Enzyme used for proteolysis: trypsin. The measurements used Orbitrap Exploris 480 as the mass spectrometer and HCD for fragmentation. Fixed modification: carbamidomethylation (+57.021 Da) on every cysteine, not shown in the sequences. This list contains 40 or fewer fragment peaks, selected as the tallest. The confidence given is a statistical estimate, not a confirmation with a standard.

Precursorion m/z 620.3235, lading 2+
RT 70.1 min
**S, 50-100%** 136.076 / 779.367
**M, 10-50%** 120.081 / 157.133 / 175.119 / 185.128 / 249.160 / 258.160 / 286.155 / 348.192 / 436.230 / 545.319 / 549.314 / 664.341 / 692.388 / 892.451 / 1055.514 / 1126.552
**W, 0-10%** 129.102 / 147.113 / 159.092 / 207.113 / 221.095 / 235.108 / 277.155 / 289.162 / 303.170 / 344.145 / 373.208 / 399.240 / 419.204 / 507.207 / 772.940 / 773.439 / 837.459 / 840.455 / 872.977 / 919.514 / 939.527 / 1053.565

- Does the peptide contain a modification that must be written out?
  No modification to report.

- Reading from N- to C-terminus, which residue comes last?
  That is arginine (R).

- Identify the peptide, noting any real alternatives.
  LAYLDDIFGGR [99%]

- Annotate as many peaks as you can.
  y1 175.119; y3 289.162; y4 436.230; y5 549.314; y6 664.341; y7 779.367; y8 892.451; y9 1055.514; y10 1126.552; b2 185.128; b3 348.192; y4-NH3 419.204; a2 157.133; internal AY-CO 207.113; internal AY 235.108; internal YL-CO 249.160; internal YL 277.155; internal LDD 344.145; internal YLDD 507.207; immonium F 120.081; immonium Y 136.076
Likely also present: LAETRPTAVNLFWALR, charge 3, m/z 620.02; its peaks: y4 545.319; y5 692.388; b8 840.455; y7 919.514; b9 939.527; b10 1053.565